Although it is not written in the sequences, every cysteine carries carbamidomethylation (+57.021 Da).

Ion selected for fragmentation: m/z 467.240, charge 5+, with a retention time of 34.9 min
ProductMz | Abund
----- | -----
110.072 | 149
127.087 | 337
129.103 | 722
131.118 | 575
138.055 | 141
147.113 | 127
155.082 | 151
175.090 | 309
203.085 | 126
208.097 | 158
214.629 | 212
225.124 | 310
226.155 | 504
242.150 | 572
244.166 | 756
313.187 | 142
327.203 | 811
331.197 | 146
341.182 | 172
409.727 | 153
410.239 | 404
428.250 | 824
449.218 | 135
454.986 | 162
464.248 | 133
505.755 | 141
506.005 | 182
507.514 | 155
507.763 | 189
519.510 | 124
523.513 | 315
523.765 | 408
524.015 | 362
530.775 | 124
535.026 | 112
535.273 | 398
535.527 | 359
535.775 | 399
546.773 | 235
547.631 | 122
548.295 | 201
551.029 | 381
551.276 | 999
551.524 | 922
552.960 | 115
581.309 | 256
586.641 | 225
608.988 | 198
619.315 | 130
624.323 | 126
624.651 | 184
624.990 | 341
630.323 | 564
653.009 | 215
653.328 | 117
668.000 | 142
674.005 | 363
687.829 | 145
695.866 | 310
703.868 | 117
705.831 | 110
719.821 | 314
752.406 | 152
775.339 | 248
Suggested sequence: LQAMM(+15.99)THLHMRPSEPKPSPK
Match confidence: possible
Other contenders: LQAM(+15.99)MTHLHMRPSEPKPSPK - possible; LQAMMTHLHM(+15.99)RPSEPKPSPK - unlikely
From protein: Forkhead box protein P2 (FOXP2, O15409); Protein's organism: Homo sapiens
Labelled peaks (top candidate): imm H at 110.07, y1-H2O at 129.10, y1 at 147.11, y4²⁺ at 214.63, b2-NH3 at 225.12, y2-H2O at 226.16, b2 at 242.15, y2 at 244.17, b3 at 313.19, y6²⁺ at 327.20, y3 at 331.20, y4-H2O at 410.24, y4 at 428.25, y12³⁺ at 464.25, y14³⁺ at 547.63, y15³⁺ at 581.31, y16³⁺ at 630.32, b17³⁺ at 668.00, y17³⁺ at 674.01, y12²⁺ at 695.87, y13²⁺ at 752.41

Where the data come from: This sample is of Homo sapiens origin. The enzyme used for digestion was trypsin. The fragments were produced by HCD.